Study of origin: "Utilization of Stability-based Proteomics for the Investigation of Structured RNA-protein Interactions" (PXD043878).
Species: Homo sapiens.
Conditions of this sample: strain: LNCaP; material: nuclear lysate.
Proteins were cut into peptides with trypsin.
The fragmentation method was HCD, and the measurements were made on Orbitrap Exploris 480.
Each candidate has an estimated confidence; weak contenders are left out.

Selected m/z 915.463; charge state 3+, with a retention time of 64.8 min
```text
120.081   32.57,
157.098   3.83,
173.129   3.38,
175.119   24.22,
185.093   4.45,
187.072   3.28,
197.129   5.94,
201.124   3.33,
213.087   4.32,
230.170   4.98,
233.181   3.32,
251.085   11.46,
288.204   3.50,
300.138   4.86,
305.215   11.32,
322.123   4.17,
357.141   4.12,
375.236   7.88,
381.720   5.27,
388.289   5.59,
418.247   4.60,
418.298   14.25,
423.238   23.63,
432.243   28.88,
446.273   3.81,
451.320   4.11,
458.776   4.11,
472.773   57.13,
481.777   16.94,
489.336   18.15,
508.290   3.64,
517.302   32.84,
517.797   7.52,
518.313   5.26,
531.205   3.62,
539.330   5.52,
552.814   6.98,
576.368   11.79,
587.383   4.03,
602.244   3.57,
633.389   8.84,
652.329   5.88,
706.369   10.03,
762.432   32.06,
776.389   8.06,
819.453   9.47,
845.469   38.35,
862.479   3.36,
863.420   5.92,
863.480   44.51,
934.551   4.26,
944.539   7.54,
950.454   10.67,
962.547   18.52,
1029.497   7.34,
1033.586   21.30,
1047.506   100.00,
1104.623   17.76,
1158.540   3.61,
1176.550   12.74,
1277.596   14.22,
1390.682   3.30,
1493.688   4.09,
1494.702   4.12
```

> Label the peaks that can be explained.
175.12 = y1 +R | 288.20 = y2 +I | 375.24 = y3 +S | 446.27 = y4 +A | 776.39 = y8 | 863.42 = y9 +S | 950.45 = y10 +S | 1047.51 = y11 +P | 1176.55 = y12 +E | 1277.60 = y13 +T | 1390.68 = y14 +L | 1493.69 = y15 +C | 418.30 = b1 +[TMTpro]-L | 489.34 = b2 +A | 576.37 = b3 +S | 633.39 = b4 +G | 762.43 = b5 +E | 863.48 = b6 +T | 962.55 = b7 +V | 1033.59 = b8 +A | 1104.62 = b9 +A | 1029.50 = y11-H2O | 1158.54 = y12-H2O | 845.47 = b6-H2O | 944.54 = b7-H2O | 934.55 = a7 | 157.10 = PS-CO internal | 173.13 = TV-CO internal | 185.09 = PS internal | 187.07 = GE internal | 201.12 = TV internal | 251.09 = FC internal | 322.12 = AFC internal | 531.21 = PSSGSD internal | 120.08 = immonium F | 305.22 = cleaved tag | 1494.70 = y15 13C

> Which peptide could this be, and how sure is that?
[TMTpro]-LASGETVAAFCLTEPSSGSDAASIR
Estimated confidence: 99%
Not ruled out: none

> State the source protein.
Very long-chain specific acyl-CoA dehydrogenase, mitochondrial (ACADVL, P49748), residues 205 to 229.

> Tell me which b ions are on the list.
b1, b2, b3, b4, b5, b6, b7, b8 and b9.

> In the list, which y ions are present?
y1, y2, y3, y4, y8, y9, y10, y11, y12, y13, y14 and y15.